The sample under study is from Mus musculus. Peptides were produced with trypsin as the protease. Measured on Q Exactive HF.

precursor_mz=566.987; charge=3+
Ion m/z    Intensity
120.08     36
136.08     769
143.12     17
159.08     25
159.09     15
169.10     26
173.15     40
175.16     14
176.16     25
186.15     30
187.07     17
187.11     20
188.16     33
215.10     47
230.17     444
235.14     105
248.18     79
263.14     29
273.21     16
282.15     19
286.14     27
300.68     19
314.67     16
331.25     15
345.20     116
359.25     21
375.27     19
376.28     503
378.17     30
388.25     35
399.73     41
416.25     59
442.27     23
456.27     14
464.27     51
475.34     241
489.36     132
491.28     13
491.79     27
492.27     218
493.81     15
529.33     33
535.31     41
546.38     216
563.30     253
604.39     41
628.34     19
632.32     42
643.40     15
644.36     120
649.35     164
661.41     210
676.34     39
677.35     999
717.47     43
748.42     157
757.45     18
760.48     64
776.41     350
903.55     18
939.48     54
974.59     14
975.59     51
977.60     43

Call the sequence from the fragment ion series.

The precursor, m/z 566.987 with charge state 3+, has neutral mass 1697.939 Da.

Start at 19.018 (water plus a proton) and follow the y series from the C-terminus:
y1 376.28: +357.26 = K(+229.16)
y2 475.34: +99.06 = V
y3 546.38: +71.04 = A
y4 661.41: +115.03 = D
y5 760.48: +99.07 = V
Mass difference, last y ion to MH+: 938.47 = an open gap

Stepping through the b ions from the N-terminus, beginning from a proton (1.007):
b1 345.20: +344.19 = D with the terminal +229.16
b2 492.27: +147.07 = F
b3 563.30: +71.03 = A
b4 677.35: +114.05 = N
b5 776.41: +99.06 = V
b6 939.48: +163.07 = Y

It matches [+229.1629]-DFANVYVDAVK[+229.1629], which is 1697.939 Da by calculation.

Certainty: very strong
What each peak is: 120.08 [imm F] | 136.08 [imm Y] | 159.08 [internal-DA-CO] | 187.07 [internal-DA] | 187.11 [internal-VD-CO] | 215.10 [internal-VD] | 230.17 [tag ion] | 235.14 [internal-VY-CO] | 263.14 [internal-VY] | 286.14 [internal-VDA] | 345.20 [b1] | 359.25 [y1-NH3] | 376.28 [y1] | 378.17 [internal-YVD] | 464.27 [a2] | 475.34 [y2] | 492.27 [b2] | 535.31 [a3] | 546.38 [y3] | 563.30 [b3] | 643.40 [y4-H2O] | 649.35 [a4] | 661.41 [y4] | 677.35 [b4] | 748.42 [a5] | 760.48 [y5] | 776.41 [b5] | 939.48 [b6]